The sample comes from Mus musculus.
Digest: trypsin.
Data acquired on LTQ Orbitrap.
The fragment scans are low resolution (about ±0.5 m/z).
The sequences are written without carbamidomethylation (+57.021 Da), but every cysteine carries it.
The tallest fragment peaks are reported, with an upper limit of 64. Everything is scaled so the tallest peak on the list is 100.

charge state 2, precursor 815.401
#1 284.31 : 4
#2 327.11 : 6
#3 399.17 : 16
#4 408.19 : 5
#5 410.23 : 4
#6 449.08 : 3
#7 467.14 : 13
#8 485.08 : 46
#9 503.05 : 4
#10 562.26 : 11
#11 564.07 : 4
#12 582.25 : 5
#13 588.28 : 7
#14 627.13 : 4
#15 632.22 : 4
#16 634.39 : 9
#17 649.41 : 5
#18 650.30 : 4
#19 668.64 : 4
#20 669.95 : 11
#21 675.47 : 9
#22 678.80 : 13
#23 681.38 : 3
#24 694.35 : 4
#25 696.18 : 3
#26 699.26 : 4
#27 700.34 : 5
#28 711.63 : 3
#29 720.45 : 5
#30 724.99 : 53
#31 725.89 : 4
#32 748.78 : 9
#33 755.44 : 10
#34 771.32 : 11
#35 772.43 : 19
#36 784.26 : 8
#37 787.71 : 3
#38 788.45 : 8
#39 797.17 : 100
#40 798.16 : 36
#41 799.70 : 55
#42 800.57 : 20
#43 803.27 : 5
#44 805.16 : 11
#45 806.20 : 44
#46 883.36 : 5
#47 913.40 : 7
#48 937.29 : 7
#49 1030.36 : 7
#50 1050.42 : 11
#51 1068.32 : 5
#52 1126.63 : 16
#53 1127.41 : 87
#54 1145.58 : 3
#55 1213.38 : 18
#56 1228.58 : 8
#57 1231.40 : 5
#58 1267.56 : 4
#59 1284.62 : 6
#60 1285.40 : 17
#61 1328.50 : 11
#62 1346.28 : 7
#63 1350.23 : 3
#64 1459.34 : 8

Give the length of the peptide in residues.
A total of 15 residues.

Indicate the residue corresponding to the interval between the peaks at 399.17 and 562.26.
A difference of 163.09 is observed; it matches tyrosine (Y), residue mass 163.06.

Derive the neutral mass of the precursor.
1628.787 Da, calculated as (m/z − 1.00728) × 2.

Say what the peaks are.
1127.41 [y9], 485.08 [b6-H2O], 806.20 [parent-H2O 2+], 1213.38 [b12-H2O], 1285.40 [y11], 399.17 [y3], 678.80 [y12 2+], 562.26 [y4], 669.95 [y12-H2O 2+], 1328.50 [b13-H2O], 1050.42 [b11-H2O], 634.39 [y11-H2O 2+], 748.78 [y14-H2O 2+], 675.47 [y5], 1228.58 [y10], 937.29 [b10-H2O], 1030.36 [y8], 327.11 [b4-H2O], 803.27 [y6], 1231.40 [b12], 1068.32 [b11], 582.25 [b7-H2O], 503.05 [b6], 1267.56 [y11-H2O], 284.31 [y2], 696.18 [b8-H2O]

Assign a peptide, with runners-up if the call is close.
DGTAGTPNLQLYDMK[Label:13C(6)]
Estimated probability: 99%
Runners-up: none found

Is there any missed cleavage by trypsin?
None.

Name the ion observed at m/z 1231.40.
m/z 1231.40 is due to b12, that is, the first 12 residues (DGTAGTPNLQLY), charge 1+.

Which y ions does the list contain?
y2, y3, y4, y5, y6, y8, y9, y10, y11 and y12.

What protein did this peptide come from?
Eukaryotic translation initiation factor 2A (Eif2a, Q8BJW6), residues 101 to 115.